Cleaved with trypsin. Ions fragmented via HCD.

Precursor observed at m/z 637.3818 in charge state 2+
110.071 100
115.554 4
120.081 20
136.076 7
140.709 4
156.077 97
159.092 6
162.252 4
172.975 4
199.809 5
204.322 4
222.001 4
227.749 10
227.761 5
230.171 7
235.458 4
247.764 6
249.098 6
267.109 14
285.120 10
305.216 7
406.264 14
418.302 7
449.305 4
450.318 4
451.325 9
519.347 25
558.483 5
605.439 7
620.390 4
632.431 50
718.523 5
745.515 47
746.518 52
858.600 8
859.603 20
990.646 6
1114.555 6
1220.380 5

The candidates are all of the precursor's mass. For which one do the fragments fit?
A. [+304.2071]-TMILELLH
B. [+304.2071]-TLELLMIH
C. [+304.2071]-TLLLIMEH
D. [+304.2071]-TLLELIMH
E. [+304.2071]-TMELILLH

Result: C, [+304.2071]-TLLLIMEH.

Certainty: almost certain, 99%
Interpreted peaks: immonium H 110.07; y1 156.08; y2-H2O 267.11; y2 285.12; intact tag 305.22; b1 406.26; b2 519.35; b3 632.43; b4 745.52; b5 858.60